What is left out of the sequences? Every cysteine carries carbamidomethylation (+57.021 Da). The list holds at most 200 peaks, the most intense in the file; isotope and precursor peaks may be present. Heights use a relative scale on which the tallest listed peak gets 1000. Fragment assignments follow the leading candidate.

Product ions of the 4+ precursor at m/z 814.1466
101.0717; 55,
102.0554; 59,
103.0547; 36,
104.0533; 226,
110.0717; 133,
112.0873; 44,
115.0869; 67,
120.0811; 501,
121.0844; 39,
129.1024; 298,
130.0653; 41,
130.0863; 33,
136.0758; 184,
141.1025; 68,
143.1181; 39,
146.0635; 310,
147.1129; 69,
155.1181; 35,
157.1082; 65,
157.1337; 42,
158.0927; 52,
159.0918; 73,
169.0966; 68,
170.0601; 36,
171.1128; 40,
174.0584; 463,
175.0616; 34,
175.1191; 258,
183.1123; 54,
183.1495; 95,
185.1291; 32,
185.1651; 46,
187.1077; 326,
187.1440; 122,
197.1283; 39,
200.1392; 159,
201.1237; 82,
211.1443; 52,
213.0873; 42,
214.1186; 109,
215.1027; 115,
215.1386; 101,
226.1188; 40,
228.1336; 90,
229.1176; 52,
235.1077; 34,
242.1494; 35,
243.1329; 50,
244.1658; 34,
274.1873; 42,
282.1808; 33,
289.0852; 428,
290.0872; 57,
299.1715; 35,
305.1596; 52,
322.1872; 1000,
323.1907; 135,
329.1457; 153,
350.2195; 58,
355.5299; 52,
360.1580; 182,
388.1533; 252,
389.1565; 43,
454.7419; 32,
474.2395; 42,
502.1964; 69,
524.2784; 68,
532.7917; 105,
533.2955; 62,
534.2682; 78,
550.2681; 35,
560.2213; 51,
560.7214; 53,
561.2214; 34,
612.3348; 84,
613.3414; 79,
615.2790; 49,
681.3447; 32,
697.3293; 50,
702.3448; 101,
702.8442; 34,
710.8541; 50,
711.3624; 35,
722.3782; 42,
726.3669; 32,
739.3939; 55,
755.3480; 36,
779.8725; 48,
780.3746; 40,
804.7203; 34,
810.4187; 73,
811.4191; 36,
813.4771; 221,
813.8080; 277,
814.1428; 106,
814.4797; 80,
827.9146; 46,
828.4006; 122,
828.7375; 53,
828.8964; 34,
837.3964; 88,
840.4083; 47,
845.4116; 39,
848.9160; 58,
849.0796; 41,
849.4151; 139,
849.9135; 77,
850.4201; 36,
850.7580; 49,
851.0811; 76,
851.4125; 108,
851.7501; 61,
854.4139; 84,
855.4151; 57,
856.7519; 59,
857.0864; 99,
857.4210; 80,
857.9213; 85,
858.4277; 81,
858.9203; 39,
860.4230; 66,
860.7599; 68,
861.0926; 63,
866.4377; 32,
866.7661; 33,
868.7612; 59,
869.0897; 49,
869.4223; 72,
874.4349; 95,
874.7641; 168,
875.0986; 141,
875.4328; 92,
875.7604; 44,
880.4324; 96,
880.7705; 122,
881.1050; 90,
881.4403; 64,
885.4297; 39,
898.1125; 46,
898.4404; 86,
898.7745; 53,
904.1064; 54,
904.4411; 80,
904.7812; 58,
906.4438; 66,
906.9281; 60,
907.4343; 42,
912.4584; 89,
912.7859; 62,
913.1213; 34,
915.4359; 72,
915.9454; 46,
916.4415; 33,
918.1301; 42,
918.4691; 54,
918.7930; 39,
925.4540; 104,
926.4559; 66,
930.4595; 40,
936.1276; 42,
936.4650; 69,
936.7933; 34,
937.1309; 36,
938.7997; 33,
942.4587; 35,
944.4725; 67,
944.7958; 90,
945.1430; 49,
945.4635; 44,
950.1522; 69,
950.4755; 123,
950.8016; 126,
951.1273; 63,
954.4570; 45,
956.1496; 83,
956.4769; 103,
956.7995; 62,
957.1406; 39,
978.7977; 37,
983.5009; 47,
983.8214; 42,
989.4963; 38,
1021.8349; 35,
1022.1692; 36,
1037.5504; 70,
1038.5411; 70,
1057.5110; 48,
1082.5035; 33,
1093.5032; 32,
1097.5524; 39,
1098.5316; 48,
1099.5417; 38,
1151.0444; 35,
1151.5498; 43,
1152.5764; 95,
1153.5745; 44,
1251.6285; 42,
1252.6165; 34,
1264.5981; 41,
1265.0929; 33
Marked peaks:
m/z 175.1191: y1
m/z 322.1872: y2
m/z 534.2682: y4
m/z 454.7419: y7++
m/z 532.7917: y8++
m/z 355.5299: y8+++
m/z 710.8541: y12++
m/z 474.2395: y12+++
m/z 915.4359: y15++
m/z 856.7519: y21+++
m/z 880.4324: y22+++
m/z 918.1301: y23+++
m/z 956.1496: y24+++
m/z 174.0584: b1
m/z 289.0852: b2
m/z 388.1533: b3
m/z 502.1964: b4
m/z 615.2790: b5
m/z 157.1082: y1-H2O
m/z 158.0927: y1-NH3
m/z 305.1596: y2-NH3
m/z 524.2784: y8-NH3++
m/z 702.3448: y12-NH3++
m/z 848.9160: y14-H2O++
m/z 849.4151: y14-NH3++
m/z 906.4438: y15-H2O++
m/z 906.9281: y15-NH3++
m/z 146.0635: a1
m/z 360.1580: a3
m/z 814.1428: p++++
m/z 141.1025: int AP-CO
m/z 157.1337: int IA-CO
m/z 169.0966: int AP
m/z 183.1495: int PL-CO
m/z 185.1291: int IA
m/z 187.1077: int DV-CO
m/z 200.1392: int NI-CO
m/z 211.1443: int PL
m/z 213.0873: int PD
m/z 214.1186: int VN
m/z 215.1027: int DV
m/z 228.1336: int NI
m/z 282.1808: int IAP
m/z 299.1715: int NIA
m/z 329.1457: int DVN
m/z 104.0533: immonium M
m/z 112.0873: immonium R-NH3
m/z 120.0811: immonium F
m/z 159.0918: immonium W
m/z 121.0844: immonium F 13C
m/z 175.0616: b1 13C
m/z 290.0872: b2 13C
m/z 323.1907: y2 13C
m/z 389.1565: b3 13C
m/z 533.2955: y8++ 13C
m/z 702.8442: y12-NH3++ 13C
m/z 711.3624: y12++ 13C
m/z 849.9135: y14-NH3++ 13C
m/z 850.4201: y14-NH3++ 13C2
m/z 857.0864: y21+++ 13C
m/z 857.4210: y21+++ 13C2
m/z 880.7705: y22+++ 13C
m/z 881.1050: y22+++ 13C2
m/z 881.4403: y22+++ 13C3
m/z 907.4343: y15-NH3++ 13C
m/z 915.9454: y15++ 13C
m/z 916.4415: y15++ 13C2
m/z 918.4691: y23+++ 13C
m/z 956.4769: y24+++ 13C
Sequences that fit:
1. (+42.01)-MDVNIAPLRAWDDFFPGSDRFARPDFR [90%]
Mods: acetylation on the N-terminus
Calculated mass: 3252.5563 Da
Precursor mass error: +0.3 ppm
Intensity explained: 49%
Bonds covered: 13 of 26
Source protein: PRA1 family protein 3 (ARL6IP5, O75915)
Measured neutral mass: 3252.557 Da

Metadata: Species: Homo sapiens. Experimental condition: material: peripheral blood mononuclear cells; treatment: inflammatory stimulation; extract: cytoplasmic protein fraction; method: Q Exactive, shotgun LC-MS/MS. The protease used was trypsin. Method used for fragmentation: HCD.